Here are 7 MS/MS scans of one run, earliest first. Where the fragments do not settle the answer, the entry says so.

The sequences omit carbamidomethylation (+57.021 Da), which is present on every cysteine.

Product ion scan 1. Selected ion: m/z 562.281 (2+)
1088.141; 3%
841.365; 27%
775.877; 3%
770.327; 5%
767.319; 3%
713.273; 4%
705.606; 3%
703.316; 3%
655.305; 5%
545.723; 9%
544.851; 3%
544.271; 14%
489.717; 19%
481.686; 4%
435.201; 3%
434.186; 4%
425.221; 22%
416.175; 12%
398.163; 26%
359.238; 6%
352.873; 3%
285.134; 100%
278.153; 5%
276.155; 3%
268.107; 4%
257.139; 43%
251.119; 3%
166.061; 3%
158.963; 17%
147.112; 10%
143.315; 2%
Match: no peptide assigned

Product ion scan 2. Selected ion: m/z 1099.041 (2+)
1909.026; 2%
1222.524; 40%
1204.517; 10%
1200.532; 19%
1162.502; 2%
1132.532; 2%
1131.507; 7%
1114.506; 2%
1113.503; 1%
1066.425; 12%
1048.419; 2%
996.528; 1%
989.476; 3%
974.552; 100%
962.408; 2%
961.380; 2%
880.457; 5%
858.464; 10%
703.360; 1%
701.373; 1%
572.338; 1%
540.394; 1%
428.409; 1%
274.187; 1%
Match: unknown

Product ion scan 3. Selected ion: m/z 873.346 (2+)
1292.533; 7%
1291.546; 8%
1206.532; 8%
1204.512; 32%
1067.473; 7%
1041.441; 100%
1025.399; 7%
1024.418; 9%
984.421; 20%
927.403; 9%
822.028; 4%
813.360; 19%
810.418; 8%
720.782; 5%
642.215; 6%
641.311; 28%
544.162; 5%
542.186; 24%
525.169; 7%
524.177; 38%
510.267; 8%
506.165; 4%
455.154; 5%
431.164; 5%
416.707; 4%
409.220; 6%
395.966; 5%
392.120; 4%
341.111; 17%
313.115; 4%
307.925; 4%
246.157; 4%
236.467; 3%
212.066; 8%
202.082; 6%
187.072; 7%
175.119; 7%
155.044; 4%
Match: none found

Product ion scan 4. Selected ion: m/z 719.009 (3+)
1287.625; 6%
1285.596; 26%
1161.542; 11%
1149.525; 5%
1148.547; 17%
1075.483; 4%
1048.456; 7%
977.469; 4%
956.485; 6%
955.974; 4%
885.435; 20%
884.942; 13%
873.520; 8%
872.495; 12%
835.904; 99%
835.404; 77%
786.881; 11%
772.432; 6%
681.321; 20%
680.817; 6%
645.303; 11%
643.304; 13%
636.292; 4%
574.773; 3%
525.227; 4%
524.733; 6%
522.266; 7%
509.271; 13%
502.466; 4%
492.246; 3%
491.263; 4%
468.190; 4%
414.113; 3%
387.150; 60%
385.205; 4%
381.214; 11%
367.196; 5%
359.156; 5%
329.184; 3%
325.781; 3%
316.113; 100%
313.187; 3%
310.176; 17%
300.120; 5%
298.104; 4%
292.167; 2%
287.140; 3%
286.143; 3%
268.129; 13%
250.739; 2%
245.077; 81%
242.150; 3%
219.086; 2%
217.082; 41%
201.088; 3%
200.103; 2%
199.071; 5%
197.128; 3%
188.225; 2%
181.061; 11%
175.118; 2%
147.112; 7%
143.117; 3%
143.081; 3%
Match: no peptide assigned

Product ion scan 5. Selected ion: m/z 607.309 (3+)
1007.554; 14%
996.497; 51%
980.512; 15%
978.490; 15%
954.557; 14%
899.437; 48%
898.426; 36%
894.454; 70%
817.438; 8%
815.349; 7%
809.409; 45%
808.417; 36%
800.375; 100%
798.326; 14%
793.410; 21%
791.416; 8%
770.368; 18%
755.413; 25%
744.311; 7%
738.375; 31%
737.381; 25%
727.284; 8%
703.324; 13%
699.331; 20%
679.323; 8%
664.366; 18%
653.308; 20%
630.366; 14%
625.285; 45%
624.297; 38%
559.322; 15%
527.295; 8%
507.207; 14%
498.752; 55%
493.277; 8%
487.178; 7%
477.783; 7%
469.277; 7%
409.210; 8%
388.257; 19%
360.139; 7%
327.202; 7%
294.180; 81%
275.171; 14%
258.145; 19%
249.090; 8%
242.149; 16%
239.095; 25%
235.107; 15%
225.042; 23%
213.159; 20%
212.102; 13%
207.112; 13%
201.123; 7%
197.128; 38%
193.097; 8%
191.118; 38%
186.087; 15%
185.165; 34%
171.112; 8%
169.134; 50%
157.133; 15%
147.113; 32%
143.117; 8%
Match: IVNAADDAAGLAISENFK as its M+1 isotope [very likely]
Peak annotations: 294.180 is y2, 899.437 is b10+i, 624.297 is y5, 898.426 is b10, 808.417 is y7, 185.165 is a2, 147.113 is y1, 737.381 is y6, 213.159 is b2, 699.331 is b7, 770.368 is b8, 242.149 is internal AGL, 327.202 is b3, 469.277 is b5

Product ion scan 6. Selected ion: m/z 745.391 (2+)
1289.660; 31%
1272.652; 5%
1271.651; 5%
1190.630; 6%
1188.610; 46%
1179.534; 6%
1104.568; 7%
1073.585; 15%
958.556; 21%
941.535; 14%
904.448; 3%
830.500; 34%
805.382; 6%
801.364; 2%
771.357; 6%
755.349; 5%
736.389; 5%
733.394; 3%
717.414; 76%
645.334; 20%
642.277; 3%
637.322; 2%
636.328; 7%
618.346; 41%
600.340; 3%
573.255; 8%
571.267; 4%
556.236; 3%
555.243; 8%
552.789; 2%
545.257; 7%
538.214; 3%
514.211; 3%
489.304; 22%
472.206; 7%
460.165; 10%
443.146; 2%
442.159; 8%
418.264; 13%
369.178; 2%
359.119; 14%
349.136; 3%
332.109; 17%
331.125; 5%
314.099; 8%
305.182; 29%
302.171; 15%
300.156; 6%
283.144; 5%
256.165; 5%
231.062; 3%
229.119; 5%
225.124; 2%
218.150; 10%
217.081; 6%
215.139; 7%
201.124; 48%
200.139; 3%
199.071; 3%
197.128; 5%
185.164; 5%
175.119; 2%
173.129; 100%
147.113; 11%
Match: unknown

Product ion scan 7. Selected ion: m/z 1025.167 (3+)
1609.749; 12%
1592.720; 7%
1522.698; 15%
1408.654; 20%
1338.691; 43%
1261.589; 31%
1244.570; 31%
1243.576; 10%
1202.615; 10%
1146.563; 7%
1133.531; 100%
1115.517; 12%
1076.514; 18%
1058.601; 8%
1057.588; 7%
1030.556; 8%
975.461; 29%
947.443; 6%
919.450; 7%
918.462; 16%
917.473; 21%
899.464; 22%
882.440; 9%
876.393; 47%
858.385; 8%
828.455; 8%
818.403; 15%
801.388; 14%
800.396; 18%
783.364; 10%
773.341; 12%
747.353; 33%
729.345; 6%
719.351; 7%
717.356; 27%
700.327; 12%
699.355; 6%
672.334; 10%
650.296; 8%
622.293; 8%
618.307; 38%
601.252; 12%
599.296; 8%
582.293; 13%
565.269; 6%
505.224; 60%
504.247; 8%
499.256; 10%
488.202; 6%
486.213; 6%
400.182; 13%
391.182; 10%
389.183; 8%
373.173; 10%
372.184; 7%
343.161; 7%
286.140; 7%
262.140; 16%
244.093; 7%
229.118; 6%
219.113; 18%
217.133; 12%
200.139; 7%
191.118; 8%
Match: no peptide assigned

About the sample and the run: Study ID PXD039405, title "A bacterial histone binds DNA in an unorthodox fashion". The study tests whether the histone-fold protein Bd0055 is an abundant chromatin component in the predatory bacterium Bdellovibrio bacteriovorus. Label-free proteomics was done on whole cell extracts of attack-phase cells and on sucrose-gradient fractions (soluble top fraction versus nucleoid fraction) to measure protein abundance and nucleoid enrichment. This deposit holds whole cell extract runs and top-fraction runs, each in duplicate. Sample conditions: organism: Bdellovibrio bacteriovorus; material: cells; extract: whole cell extract; method: Q Exactive, HCD, 120 min gradient. Proteolysis was carried out with trypsin. Dissociation method: HCD.